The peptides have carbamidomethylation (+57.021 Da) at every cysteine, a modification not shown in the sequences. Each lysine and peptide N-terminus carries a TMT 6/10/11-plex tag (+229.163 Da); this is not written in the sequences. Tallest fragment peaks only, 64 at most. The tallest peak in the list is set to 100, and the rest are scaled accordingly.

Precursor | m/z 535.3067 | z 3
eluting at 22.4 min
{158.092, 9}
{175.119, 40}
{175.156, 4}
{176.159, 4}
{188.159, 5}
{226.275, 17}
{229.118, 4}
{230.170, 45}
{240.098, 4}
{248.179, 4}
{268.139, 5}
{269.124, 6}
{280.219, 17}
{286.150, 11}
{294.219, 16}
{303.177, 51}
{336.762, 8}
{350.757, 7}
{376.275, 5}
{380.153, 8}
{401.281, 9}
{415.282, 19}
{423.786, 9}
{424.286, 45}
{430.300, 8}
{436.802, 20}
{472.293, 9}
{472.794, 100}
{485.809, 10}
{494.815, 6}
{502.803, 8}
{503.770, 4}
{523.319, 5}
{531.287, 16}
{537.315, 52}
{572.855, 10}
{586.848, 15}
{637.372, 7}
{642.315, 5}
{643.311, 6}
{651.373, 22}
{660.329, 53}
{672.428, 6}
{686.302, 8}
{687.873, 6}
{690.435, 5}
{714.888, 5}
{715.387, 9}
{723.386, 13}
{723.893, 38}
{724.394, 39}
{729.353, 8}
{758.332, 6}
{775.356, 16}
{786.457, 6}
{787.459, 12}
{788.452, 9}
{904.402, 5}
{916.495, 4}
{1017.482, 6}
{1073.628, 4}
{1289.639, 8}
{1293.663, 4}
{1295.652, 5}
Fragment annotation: 175.119 [y1], 303.177 [y2], 531.287 [y4], 660.329 [y5], 775.356 [y6], 904.402 [y7], 1017.482 [y8], 294.219 [b1++], 350.757 [b2++], 415.282 [b3++], 472.794 [b4++], 1073.628 [b5], 537.315 [b5++], 586.848 [b6++], 651.373 [b7++], 158.092 [y1-NH3], 286.150 [y2-NH3], 642.315 [y5-H2O], 758.332 [y6-NH3], 229.118 [internal EV], 230.170 [cleaved tag]
Candidate: KLEN[+0.9840]EVEQR (99%)
Mods: deamidation on N4 | Chemical formula: C63[13C]8H120N16[15N]2O23 | Calculated mass: 1602.8983 Da | Error: -0.0 ppm | Explained intensity: 54% | Bonds covered: 8 of 8 | Source protein: Nucleoprotein TPR (TPR, P12270) | Taxon: Homo sapiens | Measured neutral mass: 1602.898 Da

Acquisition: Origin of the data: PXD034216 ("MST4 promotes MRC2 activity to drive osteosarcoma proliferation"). Species of origin: Homo sapiens. The sample: strain: SaOS-2; material: osteosarcoma cells; tmt mix: MST4 overexpression and empty vector control, three replicates each. Peptides were generated by digestion with trypsin. Acquired on Orbitrap Fusion with HCD.